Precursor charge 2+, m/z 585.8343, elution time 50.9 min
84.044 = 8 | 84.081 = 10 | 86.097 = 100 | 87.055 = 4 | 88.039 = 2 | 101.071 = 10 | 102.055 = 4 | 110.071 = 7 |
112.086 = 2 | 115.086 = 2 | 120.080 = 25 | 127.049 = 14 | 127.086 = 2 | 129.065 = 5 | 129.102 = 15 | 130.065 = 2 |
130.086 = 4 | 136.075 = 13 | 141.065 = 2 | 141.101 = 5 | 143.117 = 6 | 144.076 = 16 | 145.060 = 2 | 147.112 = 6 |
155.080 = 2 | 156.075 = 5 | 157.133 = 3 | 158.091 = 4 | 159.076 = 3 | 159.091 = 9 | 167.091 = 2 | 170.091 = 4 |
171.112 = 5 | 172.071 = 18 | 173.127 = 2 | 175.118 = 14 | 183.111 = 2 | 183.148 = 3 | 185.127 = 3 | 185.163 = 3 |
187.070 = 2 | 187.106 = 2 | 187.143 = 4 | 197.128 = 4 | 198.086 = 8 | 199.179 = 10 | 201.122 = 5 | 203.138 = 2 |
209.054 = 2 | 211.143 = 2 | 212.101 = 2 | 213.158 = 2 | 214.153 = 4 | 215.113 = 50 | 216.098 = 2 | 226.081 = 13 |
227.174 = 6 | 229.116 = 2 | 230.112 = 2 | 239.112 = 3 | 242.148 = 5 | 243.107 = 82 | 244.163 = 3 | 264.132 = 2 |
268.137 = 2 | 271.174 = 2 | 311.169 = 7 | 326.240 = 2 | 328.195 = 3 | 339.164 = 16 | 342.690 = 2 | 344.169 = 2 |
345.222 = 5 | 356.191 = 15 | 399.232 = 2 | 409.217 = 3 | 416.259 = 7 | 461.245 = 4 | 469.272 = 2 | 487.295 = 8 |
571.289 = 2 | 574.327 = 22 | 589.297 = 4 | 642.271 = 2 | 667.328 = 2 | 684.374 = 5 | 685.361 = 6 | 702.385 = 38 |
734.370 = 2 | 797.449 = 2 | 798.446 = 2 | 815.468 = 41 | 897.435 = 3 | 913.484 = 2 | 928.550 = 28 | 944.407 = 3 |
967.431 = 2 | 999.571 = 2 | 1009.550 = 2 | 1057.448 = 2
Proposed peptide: (+57.02)-NALLQSAAGRL
Confidence: leaning, 80%
Could also be: none found
Precursor neutral mass: 1169.654 Da
Peaks accounted for: 84.044 = immonium Q-NH3; 86.097 = immonium L/I; 87.055 = immonium N; 101.071 = immonium Q; 112.086 = immonium R-NH3; 129.065 = AG internal; 141.065 = SA-H2O internal; 144.076 = a1; 157.133 = AL-CO internal; 159.076 = SA internal; 172.071 = b1; 185.127 = AL internal; 198.086 = QS-H2O internal; 199.179 = LL-CO internal; 212.101 = SAA-H2O internal; 214.153 = LQ-CO internal; 215.113 = a2; 216.098 = QS internal; 226.081 = b2-NH3; 227.174 = LL internal; 230.112 = SAA internal; 242.148 = LQ internal; 243.107 = b2; 271.174 = y2-NH3; 328.195 = a3; 339.164 = b3-NH3; 342.690 = y7-H2O^2; 345.222 = y3; 356.191 = b3; 399.232 = y4-NH3; 416.259 = y4; 469.272 = b4; 487.295 = y5; 574.327 = y6; 685.361 = y7-NH3; 702.385 = y7; 798.446 = y8-NH3; 815.468 = y8; 928.550 = y9

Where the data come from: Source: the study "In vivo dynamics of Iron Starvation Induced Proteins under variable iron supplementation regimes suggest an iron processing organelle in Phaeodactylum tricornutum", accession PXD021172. The biological source of the sample is Phaeodactylum tricornutum. Experimental condition: material: cells. The protein sample was treated with trypsin for digestion. MS used: Q Exactive Plus.